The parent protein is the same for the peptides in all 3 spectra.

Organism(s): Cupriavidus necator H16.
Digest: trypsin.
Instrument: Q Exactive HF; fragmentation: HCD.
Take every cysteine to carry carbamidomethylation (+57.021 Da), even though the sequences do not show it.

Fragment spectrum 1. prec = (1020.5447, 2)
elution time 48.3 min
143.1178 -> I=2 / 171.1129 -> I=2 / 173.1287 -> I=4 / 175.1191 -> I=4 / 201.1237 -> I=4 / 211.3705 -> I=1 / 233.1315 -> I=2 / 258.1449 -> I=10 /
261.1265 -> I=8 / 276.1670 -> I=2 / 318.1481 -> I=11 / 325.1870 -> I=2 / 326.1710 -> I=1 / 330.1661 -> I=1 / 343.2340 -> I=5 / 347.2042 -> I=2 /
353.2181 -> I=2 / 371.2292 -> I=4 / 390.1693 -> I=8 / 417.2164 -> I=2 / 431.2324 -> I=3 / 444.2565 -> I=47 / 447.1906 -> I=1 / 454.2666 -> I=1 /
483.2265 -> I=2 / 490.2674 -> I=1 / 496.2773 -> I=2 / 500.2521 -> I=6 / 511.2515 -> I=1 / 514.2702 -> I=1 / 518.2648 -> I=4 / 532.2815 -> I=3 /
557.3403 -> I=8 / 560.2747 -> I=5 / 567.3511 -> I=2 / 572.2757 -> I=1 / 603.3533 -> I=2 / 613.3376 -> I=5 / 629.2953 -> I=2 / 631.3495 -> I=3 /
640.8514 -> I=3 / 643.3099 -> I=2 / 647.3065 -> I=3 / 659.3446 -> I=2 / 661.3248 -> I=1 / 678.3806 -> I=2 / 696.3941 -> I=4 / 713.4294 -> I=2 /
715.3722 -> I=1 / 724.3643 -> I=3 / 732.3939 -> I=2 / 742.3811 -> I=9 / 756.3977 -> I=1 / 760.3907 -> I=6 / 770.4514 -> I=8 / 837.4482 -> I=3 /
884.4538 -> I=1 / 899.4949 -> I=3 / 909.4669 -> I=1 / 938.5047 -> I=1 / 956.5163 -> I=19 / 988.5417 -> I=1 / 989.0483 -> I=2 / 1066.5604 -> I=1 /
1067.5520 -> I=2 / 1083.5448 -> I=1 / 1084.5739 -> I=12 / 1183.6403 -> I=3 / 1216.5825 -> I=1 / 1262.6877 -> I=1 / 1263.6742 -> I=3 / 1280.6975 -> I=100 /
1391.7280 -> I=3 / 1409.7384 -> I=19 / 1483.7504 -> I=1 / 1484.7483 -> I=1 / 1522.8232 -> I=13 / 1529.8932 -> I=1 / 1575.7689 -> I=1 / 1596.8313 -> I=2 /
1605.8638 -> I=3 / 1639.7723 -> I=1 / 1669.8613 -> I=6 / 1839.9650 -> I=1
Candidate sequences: {"TVGIM(ox)LEPVQGEGGVIPATR": "99%"}
Assignments: 175.1191 (y1), 276.1670 (y2), 347.2042 (y3), 444.2565 (y4), 557.3403 (y5), 713.4294 (y7), 770.4514 (y8), 899.4949 (y9), 1183.6403 (y12), 1280.6975 (y13), 640.8514 (y13++), 1409.7384 (y14), 1522.8232 (y15), 1669.8613 (y16), 1839.9650 (y18), 201.1237 (b2), 258.1449 (b3), 371.2292 (b4), 518.2648 (b5), 631.3495 (b6), 760.3907 (b7), 956.5163 (b9), 1084.5739 (b10), 1483.7504 (b15), 1596.8313 (b16), 1262.6877 (y13-H2O), 1263.6742 (y13-NH3), 1391.7280 (y14-H2O), 1605.8638 (y16-CH4SO), 353.2181 (b4-H2O), 454.2666 (b5-CH4SO), 500.2521 (b5-H2O), 567.3511 (b6-CH4SO), 613.3376 (b6-H2O), 696.3941 (b7-CH4SO), 742.3811 (b7-H2O), 938.5047 (b9-H2O), 1066.5604 (b10-H2O), 1067.5520 (b10-NH3), 173.1287 (a2), 343.2340 (a4), 490.2674 (a5), 603.3533 (a6), 732.3939 (a7), 988.5417 (precursor-CH4SO++), 143.1178 (int. GI-CO), 171.1129 (int. GI), 233.1315 (int. IM(ox)-CO), 261.1265 (int. IM(ox)), 318.1481 (int. GIM(ox)), 325.1870 (int. PVQ), 326.1710 (int. EPV), 390.1693 (int. M(ox)LE), 417.2164 (int. VGIM(ox)), 431.2324 (int. GIM(ox)L), 511.2515 (int. PVQGE), 989.0483 (precursor-CH4SO++ M+1), 1484.7483 (b15 M+1)

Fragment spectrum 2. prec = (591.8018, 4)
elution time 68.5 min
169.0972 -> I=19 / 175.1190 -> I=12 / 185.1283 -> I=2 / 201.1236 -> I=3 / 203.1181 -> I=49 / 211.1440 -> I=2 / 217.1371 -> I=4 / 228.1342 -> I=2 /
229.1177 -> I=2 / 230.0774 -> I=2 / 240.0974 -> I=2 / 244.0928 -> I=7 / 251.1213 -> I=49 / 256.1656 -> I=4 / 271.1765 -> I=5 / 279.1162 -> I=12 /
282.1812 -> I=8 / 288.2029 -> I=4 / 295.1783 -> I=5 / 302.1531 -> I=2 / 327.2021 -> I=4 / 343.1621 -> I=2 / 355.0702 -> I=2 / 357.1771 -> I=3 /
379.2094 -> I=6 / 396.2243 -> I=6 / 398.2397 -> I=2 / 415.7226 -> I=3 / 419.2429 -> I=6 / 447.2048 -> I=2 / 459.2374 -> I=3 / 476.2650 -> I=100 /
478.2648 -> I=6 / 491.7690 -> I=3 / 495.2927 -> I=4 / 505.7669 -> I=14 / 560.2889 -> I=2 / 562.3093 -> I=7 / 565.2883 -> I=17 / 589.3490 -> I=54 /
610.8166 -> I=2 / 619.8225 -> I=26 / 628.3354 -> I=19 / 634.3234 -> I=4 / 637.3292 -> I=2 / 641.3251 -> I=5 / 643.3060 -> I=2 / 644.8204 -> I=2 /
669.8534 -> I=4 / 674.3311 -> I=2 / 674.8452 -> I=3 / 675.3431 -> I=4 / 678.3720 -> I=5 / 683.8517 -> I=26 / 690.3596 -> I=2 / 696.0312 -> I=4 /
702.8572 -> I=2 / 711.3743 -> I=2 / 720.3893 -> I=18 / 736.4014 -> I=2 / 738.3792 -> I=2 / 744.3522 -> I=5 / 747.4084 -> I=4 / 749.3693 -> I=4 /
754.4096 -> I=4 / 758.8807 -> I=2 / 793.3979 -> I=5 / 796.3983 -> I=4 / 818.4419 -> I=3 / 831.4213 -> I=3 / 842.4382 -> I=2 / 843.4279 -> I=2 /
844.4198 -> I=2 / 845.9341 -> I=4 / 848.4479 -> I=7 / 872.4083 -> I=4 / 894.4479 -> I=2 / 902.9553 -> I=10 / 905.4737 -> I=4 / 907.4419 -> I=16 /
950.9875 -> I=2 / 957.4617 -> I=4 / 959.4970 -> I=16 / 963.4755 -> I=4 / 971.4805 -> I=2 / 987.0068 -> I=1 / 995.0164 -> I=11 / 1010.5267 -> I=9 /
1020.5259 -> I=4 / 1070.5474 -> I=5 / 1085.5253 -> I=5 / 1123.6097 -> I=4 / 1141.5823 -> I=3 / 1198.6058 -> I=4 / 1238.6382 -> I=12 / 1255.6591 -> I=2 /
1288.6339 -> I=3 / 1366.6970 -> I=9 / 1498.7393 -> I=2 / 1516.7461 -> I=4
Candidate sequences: {"FMPALNVTREEIDQMIGMLR": "99%"}
Assignments: 175.1190 (y1), 288.2029 (y2), 419.2429 (y3), 476.2650 (y4), 589.3490 (y5), 295.1783 (y5++), 720.3893 (y6), 848.4479 (y7), 963.4755 (y8), 796.3983 (y13++), 845.9341 (y14++), 902.9553 (y15++), 959.4970 (y16++), 995.0164 (y17++), 696.0312 (y18+++), 279.1162 (b2), 447.2048 (b4), 560.2889 (b5), 674.3311 (b6), 1288.6339 (b11), 644.8204 (b11++), 1516.7461 (b13), 758.8807 (b13++), 271.1765 (y2-NH3), 459.2374 (y4-NH3), 831.4213 (y7-NH3), 894.4479 (y15-NH3++), 950.9875 (y16-NH3++), 1141.5823 (b10-H2O), 1498.7393 (b13-H2O), 251.1213 (a2), 169.0972 (int. PA), 185.1283 (int. AL), 201.1236 (int. VT), 228.1342 (int. LN), 229.1177 (int. ID), 244.0928 (int. DQ), 282.1812 (int. PAL), 302.1531 (int. MIG), 327.2021 (int. LNV), 357.1771 (int. IDQ), 396.2243 (int. PALN), 398.2397 (int. ALNV), 495.2927 (int. PALNV)

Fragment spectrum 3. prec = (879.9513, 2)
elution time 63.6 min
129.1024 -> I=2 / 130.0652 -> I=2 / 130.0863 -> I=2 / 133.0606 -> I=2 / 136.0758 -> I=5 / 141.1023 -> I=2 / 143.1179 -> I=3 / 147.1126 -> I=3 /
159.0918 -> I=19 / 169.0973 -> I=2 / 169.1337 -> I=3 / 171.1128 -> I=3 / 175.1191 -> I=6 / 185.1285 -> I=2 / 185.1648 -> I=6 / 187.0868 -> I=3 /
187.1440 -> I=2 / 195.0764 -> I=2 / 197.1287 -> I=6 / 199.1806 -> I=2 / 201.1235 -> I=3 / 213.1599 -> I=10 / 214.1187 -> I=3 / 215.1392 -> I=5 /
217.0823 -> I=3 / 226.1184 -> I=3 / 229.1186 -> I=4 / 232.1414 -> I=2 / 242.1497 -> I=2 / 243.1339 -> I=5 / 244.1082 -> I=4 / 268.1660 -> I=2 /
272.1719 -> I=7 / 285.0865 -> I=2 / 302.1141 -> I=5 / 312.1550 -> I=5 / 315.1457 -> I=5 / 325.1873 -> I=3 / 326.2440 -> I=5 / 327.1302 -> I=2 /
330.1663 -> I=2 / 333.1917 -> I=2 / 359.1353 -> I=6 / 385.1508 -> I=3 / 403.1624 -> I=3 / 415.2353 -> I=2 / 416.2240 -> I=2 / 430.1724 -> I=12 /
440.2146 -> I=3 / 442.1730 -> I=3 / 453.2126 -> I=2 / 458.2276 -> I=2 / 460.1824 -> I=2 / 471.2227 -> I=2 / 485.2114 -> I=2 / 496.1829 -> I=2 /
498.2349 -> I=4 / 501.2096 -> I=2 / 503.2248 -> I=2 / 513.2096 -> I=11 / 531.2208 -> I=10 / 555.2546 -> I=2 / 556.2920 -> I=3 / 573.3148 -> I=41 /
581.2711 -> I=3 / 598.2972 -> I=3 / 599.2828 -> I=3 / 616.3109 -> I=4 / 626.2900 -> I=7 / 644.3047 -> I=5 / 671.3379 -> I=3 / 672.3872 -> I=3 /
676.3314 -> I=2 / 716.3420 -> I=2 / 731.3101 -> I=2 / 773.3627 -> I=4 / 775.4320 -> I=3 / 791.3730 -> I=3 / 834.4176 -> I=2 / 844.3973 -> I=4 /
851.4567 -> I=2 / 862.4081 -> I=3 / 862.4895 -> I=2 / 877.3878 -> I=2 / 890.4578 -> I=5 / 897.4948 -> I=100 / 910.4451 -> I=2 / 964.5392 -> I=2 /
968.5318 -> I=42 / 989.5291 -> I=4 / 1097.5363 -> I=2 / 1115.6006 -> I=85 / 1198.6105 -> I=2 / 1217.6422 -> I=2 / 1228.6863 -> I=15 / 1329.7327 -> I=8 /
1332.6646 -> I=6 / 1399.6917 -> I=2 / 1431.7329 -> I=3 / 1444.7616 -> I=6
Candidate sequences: {"AGWDTIFAPQVPGFPR": "99%"}
Assignments: 175.1191 (y1), 272.1719 (y2), 573.3148 (y5), 672.3872 (y6), 897.4948 (y8), 968.5318 (y9), 1115.6006 (y10), 1228.6863 (y11), 1329.7327 (y12), 1444.7616 (y13), 315.1457 (b3), 430.1724 (b4), 531.2208 (b5), 644.3047 (b6), 791.3730 (b7), 862.4081 (b8), 556.2920 (y5-NH3), 513.2096 (b5-H2O), 626.2900 (b6-H2O), 773.3627 (b7-H2O), 844.3973 (b8-H2O), 503.2248 (a5), 616.3109 (a6), 834.4176 (a8), 141.1023 (int. AP-CO), 169.0973 (int. AP), 169.1337 (int. VP-CO), 187.1440 (int. TI-CO), 197.1287 (int. VP), 215.1392 (int. TI), 217.0823 (int. DT), 226.1184 (int. PQ), 244.1082 (int. GW), 302.1141 (int. WD), 312.1550 (int. DTI-H2O), 325.1873 (int. PQV), 330.1663 (int. DTI), 359.1353 (int. GWD), 385.1508 (int. WDT-H2O), 403.1624 (int. WDT), 460.1824 (int. GWDT), 159.0918 (imm. W)
Probably mixed in: VLLVDDLVDSGITLER, 2+, precursor 878.99. Ions: 213.1599 (b2), 326.2440 (b3), 775.4320 (y7), 890.4578 (y8), 989.5291 (y9), 1217.6422 (y11), 1332.6646 (y12), 1431.7329 (y13)

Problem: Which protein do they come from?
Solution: Acetylornithine aminotransferase (argD, Q0K7C1).

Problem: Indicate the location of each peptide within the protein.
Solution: AGWDTIFAPQVPGFPR (148-163), TVGIMLEPVQGEGGVIPATR (180-199), FMPALNVTREEIDQMIGMLR (369-388).

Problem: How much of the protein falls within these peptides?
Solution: Residue count: 56 covered of 395 total (14%).